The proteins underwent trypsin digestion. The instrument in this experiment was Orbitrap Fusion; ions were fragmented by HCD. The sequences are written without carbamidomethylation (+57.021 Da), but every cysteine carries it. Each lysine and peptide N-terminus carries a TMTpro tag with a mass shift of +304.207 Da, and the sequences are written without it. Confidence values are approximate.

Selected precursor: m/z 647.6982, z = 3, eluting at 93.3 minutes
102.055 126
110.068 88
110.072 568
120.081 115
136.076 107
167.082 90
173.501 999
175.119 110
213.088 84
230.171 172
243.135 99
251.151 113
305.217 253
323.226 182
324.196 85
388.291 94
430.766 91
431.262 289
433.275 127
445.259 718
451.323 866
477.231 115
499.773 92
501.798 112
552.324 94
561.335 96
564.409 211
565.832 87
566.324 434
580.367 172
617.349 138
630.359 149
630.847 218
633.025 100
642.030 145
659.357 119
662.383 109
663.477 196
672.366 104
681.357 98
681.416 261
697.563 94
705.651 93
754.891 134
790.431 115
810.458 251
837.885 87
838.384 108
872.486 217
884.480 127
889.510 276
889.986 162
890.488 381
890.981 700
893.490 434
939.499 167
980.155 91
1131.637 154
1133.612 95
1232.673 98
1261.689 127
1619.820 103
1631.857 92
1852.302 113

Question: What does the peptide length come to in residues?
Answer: The peptide is 11 residues long.

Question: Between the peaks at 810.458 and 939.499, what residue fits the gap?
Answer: Measured gap 129.041 versus residue mass 129.043: a match to glutamate (E).

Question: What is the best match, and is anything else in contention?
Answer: RGELEIEETEK (prob. 0.99)

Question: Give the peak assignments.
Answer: 102.06 E immonium, 305.22 whole tag, 324.20 b(3) 2+, 445.26 b(5) 2+, 451.32 y(1), 501.80 b(6) 2+, 566.32 b(7) 2+, 580.37 y(2), 630.36 b(3)-NH3, 630.85 b(8) 2+, 642.03 precursor-NH3 3+, 672.37 b(9)-H2O 2+, 681.42 y(3), 810.46 y(4), 872.49 b(5)-NH3, 889.51 b(5), 939.50 y(5), 1131.64 b(7)

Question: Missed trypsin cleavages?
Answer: 1 altogether: after R1.